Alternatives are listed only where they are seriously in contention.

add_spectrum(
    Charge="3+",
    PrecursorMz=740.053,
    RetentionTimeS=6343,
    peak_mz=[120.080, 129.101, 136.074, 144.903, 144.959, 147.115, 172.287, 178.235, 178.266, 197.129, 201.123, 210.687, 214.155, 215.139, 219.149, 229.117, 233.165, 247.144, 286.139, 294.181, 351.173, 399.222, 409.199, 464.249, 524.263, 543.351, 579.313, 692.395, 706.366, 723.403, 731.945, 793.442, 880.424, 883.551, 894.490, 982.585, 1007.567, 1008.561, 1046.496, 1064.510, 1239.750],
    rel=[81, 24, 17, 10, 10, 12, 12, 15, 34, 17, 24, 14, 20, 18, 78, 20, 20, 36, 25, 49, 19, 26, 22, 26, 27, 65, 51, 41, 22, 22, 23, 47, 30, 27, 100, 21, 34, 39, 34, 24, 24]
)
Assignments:
  147.115 y1 +K
  294.181 y2 +F
  579.313 y5 +GID
  692.395 y6 +I
  793.442 y7 +T
  894.490 y8 +T
  1007.567 y9 +I
  247.144 b2 +FV
  880.424 b7
  1064.510 b9 +PS
  129.101 y1-H2O
  1046.496 b9-H2O
  219.149 a2
  197.129 int(IT-H2O)
  201.123 int(VE-CO)
  215.139 int(IT)
  229.117 int(VE)
  286.139 int(GID)
  399.222 int(IGID)
  120.080 F immonium
  1008.561 y9 iso1
Ranked matches:
  FVEDKFNPSFITTIGIDFK: very strong, 99%
Intensity explained: 64%
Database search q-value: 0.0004
Neutral mass: 2217.137 Da

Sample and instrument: Experimental condition: organism: Saccharomyces cerevisiae. The enzyme used for digestion was trypsin. Fragmented using HCD.